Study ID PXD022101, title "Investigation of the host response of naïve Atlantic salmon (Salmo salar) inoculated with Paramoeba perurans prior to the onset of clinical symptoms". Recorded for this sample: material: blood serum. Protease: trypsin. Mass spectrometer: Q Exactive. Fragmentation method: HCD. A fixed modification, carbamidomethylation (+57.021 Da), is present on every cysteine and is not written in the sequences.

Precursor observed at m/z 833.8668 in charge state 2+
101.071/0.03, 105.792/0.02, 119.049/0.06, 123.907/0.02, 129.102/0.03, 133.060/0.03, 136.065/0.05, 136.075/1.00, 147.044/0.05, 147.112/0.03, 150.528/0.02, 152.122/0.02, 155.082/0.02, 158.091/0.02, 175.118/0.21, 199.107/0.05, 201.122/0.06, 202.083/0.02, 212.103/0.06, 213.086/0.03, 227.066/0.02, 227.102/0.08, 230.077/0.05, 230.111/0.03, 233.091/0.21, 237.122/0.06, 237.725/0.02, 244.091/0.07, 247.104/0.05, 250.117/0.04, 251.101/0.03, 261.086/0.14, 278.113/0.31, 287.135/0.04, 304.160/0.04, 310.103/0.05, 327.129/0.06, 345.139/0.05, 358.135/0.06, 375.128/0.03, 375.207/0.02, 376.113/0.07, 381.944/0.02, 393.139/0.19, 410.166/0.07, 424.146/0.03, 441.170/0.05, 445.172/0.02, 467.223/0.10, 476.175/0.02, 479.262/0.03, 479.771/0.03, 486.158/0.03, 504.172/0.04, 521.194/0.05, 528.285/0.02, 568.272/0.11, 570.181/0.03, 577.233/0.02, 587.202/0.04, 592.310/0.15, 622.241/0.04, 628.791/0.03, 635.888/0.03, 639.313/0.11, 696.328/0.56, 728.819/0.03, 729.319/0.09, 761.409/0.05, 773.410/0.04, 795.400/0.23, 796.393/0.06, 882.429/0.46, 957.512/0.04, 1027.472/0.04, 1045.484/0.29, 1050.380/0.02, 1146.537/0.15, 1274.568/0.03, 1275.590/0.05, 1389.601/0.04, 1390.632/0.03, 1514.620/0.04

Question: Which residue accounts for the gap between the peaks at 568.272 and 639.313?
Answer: The step is 71.041; alanine (A) has residue mass 71.037 and matches it.

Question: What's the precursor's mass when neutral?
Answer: Neutral mass = 2 × (m/z − 1.00728) = 1665.719 Da.

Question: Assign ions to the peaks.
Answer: y1 +R = 175.118 | y2 +E = 304.160 | y3 +Y = 467.223 | y4 +T = 568.272 | y5 +A = 639.313 | y6 +G = 696.328 | y7 +V = 795.400 | y8 +S = 882.429 | y9 +Y = 1045.484 | y10 +T = 1146.537 | b2 +YN = 278.113 | b3 +D = 393.139 | b4 +Q = 521.194 | b5 +T = 622.241 | y1-NH3 = 158.091 | y2-NH3 = 287.135 | y9-H2O = 1027.472 | y11-H2O 2+ = 628.791 | b2-NH3 = 261.086 | b3-H2O = 375.128 | b3-NH3 = 376.113 | b4-NH3 = 504.172 | a2 = 250.117 | int(ND-CO) = 202.083 | int(QT-H2O) = 212.103 | int(ND) = 230.077 | int(QT) = 230.111 | int(YS-H2O) = 233.091 | int(DQ) = 244.091 | int(YS) = 251.101 | int(DQT-H2O) = 327.129 | int(DQT) = 345.139 | int(NDQ) = 358.135 | immonium Q = 101.071 | immonium Y = 136.075

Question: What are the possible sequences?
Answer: YNDQTYSVGATYER
How sure: almost certain, 99%

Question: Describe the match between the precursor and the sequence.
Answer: The m/z should be 833.8708 in theory, so the error is -4.8 ppm.

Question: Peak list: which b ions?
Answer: b2, b3, b4 and b5.

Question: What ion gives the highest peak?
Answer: The annotation at m/z 136.075 is immonium Y, which stands for the immonium ion of tyrosine.

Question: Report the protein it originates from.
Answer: Fibronectin (LOC106593628, A0ABM3D587), residues 99 to 112 (not unique: other genes encoding it, 1).